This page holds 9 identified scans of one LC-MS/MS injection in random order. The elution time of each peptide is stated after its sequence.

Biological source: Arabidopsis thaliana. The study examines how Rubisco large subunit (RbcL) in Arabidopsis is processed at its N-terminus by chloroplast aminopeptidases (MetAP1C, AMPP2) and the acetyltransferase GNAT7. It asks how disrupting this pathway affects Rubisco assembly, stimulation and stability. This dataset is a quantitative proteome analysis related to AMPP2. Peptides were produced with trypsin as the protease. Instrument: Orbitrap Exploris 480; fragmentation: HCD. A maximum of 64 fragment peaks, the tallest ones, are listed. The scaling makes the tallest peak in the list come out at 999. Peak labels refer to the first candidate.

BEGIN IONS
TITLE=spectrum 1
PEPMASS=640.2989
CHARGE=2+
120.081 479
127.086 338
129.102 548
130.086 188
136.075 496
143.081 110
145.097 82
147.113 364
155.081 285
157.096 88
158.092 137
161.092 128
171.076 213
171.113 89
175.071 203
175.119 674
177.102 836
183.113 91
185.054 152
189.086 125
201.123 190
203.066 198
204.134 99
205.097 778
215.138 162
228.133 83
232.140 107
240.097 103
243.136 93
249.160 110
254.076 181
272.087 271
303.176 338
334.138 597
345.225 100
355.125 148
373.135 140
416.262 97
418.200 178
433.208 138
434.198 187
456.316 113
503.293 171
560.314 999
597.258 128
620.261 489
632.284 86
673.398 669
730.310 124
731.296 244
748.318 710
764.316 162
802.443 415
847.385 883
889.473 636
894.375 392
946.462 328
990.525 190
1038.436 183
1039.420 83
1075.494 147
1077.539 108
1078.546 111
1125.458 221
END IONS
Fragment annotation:
| m/z | ion |
|---|---|
| 175.119 | y1 |
| 232.140 | y2 |
| 303.176 | y3 |
| 418.200 | y4 |
| 620.261 | y6 |
| 748.318 | y7 |
| 847.385 | y8 |
| 946.462 | y9 |
| 1075.494 | y10 |
| 205.097 | b2 |
| 334.138 | b3 |
| 433.208 | b4 |
| 158.092 | y1-NH3 |
| 730.310 | y7-H2O |
| 731.296 | y7-NH3 |
| 177.102 | a2 |
| 228.133 | int VQ |
| 120.081 | F immonium |
Candidates, best first:
- GFEVVQSDDAGR (0.99)
Probably co-isolated: DSSTSELGSAGLR/2 at m/z 640.31, with b2 203.066, y3 345.225, y4 416.262, y5 503.293, y6 560.314, y7 673.398, y8 802.443, y9 889.473
tR = 28.3 min

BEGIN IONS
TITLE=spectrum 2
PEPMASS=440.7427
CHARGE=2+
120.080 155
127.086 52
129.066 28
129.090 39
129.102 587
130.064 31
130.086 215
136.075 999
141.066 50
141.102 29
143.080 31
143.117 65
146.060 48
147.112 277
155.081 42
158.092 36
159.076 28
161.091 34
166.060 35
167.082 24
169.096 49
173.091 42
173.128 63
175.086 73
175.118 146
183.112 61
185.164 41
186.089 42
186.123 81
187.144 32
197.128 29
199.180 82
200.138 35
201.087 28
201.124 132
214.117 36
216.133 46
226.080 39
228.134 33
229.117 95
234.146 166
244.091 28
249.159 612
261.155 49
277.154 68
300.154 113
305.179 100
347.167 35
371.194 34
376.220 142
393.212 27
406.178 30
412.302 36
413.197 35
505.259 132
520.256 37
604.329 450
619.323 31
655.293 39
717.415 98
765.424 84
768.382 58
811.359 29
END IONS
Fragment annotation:
| m/z | ion |
|---|---|
| 147.112 | y1 |
| 234.146 | y2 |
| 305.179 | y3 |
| 604.329 | y6 |
| 717.415 | y7 |
| 277.154 | b2 |
| 376.220 | b3 |
| 505.259 | b4 |
| 129.102 | y1-H2O |
| 130.086 | y1-NH3 |
| 216.133 | y2-H2O |
| 249.159 | a2 |
| 141.066 | int AS-H2O |
| 143.080 | int AA |
| 159.076 | int AS |
| 173.091 | int EA-CO |
| 201.087 | int EA |
| 201.124 | int VE-CO |
| 229.117 | int VE |
| 300.154 | int VEA |
| 371.194 | int VEAA |
| 136.075 | Y immonium |
Candidates, best first:
- YIVEAASK (0.99)
tR = 18.5 min

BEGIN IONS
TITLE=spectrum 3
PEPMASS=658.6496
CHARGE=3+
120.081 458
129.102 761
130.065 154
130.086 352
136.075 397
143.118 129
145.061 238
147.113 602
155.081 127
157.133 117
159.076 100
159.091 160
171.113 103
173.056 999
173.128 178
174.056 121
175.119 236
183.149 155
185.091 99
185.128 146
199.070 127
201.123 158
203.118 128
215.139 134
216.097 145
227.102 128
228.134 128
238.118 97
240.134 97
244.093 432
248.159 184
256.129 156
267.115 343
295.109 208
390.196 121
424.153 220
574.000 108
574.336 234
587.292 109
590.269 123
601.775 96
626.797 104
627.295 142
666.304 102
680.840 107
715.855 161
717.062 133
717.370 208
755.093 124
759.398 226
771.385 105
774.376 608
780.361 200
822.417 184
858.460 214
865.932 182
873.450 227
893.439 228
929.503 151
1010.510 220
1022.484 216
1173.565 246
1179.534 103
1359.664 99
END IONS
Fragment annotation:
| m/z | ion |
|---|---|
| 147.113 | y1 |
| 248.159 | y2 |
| 717.370 | y6 |
| 774.376 | y7 |
| 873.450 | y8 |
| 1010.510 | y9 |
| 1173.565 | y10 |
| 587.292 | y10++ |
| 1359.664 | y12 |
| 715.855 | y13++ |
| 822.417 | y16++ |
| 865.932 | y17++ |
| 173.056 | b2 |
| 244.093 | b3 |
| 129.102 | y1-H2O |
| 130.086 | y1-NH3 |
| 145.061 | a2 |
| 216.097 | a3 |
| 143.118 | int VA-CO |
| 155.081 | int GP |
| 159.076 | int AS |
| 171.113 | int VA |
| 227.102 | int PE |
| 228.134 | int GVA |
| 136.075 | Y immonium |
| 159.091 | W immonium |
Candidates, best first:
- DGASGGVASVYHVGPEGWTK (0.99)
Probably co-isolated: M(+15.99)FEINFENEK/2 at m/z 658.79, with b2 295.109, y3 390.196, b3 424.153, y7 893.439, y8 1022.484
tR = 42.3 min

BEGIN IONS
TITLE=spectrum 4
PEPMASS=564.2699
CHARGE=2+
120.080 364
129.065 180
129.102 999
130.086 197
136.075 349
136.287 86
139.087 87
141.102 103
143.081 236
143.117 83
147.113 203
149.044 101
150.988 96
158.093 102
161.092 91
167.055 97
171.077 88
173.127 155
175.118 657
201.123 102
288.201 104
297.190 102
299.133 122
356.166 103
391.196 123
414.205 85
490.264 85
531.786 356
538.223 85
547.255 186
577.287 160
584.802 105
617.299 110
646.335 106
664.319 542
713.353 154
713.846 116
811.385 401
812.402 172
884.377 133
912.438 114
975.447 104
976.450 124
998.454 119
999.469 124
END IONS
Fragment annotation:
| m/z | ion |
|---|---|
| 175.118 | y1 |
| 391.196 | y3 |
| 490.264 | y4 |
| 577.287 | y5 |
| 664.319 | y6 |
| 811.385 | y7 |
| 912.438 | y8 |
| 999.469 | y9 |
| 129.065 | b2 |
| 158.093 | y1-NH3 |
| 299.133 | b4-H2O |
| 120.080 | F immonium |
Candidates, best first:
- GASTFSSVSER (0.99)
tR = 20.4 min

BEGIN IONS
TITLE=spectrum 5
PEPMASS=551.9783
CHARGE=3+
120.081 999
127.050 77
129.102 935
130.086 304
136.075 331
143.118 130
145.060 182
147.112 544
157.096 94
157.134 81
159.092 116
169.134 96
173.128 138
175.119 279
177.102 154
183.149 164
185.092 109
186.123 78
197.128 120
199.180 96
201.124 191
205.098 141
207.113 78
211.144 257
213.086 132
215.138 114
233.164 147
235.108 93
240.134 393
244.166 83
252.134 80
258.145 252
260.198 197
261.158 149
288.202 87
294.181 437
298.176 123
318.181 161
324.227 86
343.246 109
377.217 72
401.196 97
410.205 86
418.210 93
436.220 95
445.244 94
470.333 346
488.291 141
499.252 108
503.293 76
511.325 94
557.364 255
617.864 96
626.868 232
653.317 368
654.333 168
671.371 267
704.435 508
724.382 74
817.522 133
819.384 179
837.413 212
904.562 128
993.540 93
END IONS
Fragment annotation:
| m/z | ion |
|---|---|
| 147.112 | y1 |
| 260.198 | y2 |
| 470.333 | y4 |
| 557.364 | y5 |
| 704.435 | y6 |
| 817.522 | y7 |
| 904.562 | y8 |
| 626.868 | y12++ |
| 145.060 | b2 |
| 499.252 | b5 |
| 653.317 | b7 |
| 837.413 | b9 |
| 129.102 | y1-H2O |
| 130.086 | y1-NH3 |
| 617.864 | y12-H2O++ |
| 127.050 | b2-H2O |
| 819.384 | b9-H2O |
| 410.205 | b9-H2O++ |
| 157.096 | int PS-CO |
| 173.128 | int SI-CO |
| 183.149 | int PL-CO |
| 185.092 | int PS |
| 201.124 | int SI |
| 207.113 | int FS-CO |
| 211.144 | int PL |
| 233.164 | int IF-CO |
| 235.108 | int FS |
| 240.134 | int EK-H2O |
| 252.134 | int PPG |
| 258.145 | int EK |
| 261.158 | int IF |
| 298.176 | int PSI |
| 324.227 | int PLI |
| 436.220 | int PPGPS |
| 445.244 | int PSIF |
| 120.081 | F immonium |
Candidates, best first:
- GSEKPPGPSIFSPLIK (0.99)
tR = 46.5 min

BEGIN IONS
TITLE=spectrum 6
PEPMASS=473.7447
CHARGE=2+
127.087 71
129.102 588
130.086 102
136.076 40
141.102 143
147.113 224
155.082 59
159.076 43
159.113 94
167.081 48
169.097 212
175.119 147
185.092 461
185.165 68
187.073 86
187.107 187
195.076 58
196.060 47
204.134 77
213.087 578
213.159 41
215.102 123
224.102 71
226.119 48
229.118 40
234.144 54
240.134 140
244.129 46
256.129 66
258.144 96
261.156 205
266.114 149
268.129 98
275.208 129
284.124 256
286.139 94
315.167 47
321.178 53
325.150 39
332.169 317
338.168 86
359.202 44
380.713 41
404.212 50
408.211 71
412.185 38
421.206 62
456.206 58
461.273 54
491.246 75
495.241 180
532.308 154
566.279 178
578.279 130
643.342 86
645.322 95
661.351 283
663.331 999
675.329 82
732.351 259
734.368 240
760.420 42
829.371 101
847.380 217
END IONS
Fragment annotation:
| m/z | ion |
|---|---|
| 147.113 | y1 |
| 275.208 | y2 |
| 461.273 | y4 |
| 532.308 | y5 |
| 661.351 | y6 |
| 760.420 | y7 |
| 380.713 | y7++ |
| 187.073 | b2 |
| 286.139 | b3 |
| 129.102 | y1-H2O |
| 130.086 | y1-NH3 |
| 643.342 | y6-H2O |
| 268.129 | b3-H2O |
| 159.076 | a2 |
| 258.144 | a3 |
Candidates, best first:
- (+42.01)-GSVEAGEKK (0.98)
Probably co-isolated: VDGPSSAEGK/2 at m/z 473.73, with y2 204.134, b2 215.102, y4 404.212, b5 456.206, y5 491.246, y6 578.279, y7 675.329, y8 732.351, y9 847.380
tR = 5.5 min

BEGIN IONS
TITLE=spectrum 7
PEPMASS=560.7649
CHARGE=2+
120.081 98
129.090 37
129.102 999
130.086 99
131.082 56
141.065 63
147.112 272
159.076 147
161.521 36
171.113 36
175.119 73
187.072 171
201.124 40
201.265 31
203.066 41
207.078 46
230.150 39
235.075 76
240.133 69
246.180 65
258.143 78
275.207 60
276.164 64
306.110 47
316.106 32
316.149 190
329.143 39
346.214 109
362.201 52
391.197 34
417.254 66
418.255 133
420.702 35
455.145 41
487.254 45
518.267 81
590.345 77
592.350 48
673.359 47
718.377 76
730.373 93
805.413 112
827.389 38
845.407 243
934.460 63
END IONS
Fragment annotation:
| m/z | ion |
|---|---|
| 175.119 | y1 |
| 276.164 | y2 |
| 518.267 | y4 |
| 718.377 | y6 |
| 805.413 | y7 |
| 934.460 | y8 |
| 187.072 | b2 |
| 159.076 | a2 |
Candidates, best first:
- GEESSLQNTR (0.99)
tR = 10.3 min

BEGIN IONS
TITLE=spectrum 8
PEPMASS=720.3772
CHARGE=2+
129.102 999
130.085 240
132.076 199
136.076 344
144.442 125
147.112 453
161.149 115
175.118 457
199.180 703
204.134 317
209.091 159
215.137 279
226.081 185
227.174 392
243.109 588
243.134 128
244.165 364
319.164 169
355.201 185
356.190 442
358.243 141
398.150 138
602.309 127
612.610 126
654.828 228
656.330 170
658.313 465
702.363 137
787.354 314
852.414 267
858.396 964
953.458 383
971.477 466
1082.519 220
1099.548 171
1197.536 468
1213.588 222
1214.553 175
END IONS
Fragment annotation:
| m/z | ion |
|---|---|
| 147.112 | y1 |
| 244.165 | y2 |
| 658.313 | y6 |
| 787.354 | y7 |
| 858.396 | y8 |
| 971.477 | y9 |
| 227.174 | b2 |
| 129.102 | y1-H2O |
| 130.085 | y1-NH3 |
| 953.458 | y9-H2O |
| 654.828 | y12-H2O++ |
| 199.180 | a2 |
| 243.109 | int NQ |
| 356.190 | int INQ |
Candidates, best first:
- LINQLAEGNDQPK (0.99)
tR = 28.3 min

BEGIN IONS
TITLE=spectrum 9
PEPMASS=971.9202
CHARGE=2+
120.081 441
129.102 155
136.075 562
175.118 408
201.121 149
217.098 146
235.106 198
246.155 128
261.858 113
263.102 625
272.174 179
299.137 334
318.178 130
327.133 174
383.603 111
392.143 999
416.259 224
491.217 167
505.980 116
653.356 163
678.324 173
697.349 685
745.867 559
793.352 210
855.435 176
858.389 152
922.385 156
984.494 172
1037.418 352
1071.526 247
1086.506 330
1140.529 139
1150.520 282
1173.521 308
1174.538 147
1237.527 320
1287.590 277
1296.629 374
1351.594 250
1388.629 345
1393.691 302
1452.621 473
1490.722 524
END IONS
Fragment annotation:
| m/z | ion |
|---|---|
| 175.118 | y1 |
| 416.259 | y3 |
| 678.324 | y5 |
| 922.385 | y7 |
| 1037.418 | y8 |
| 1150.520 | y9 |
| 1237.527 | y10 |
| 1351.594 | y11 |
| 1452.621 | y12 |
| 263.102 | b2 |
| 392.143 | b3 |
| 491.217 | b4 |
| 793.352 | b7 |
| 858.389 | y7-CH4SO |
| 1086.506 | y9-CH4SO |
| 1388.629 | y12-CH4SO |
| 235.106 | a2 |
| 201.121 | int VT |
| 120.081 | F immonium |
Candidates, best first:
- FDEVTNSLDEDM(+15.99)DQIR (0.99)
Probably co-isolated: YYQAGSSEM(+15.99)FGSTPPPQSETTPFHPR/3 at m/z 972.44, with b2 327.133, y8 984.494, y9 1071.526, y11 1296.629, y12 1393.691
tR = 39.5 min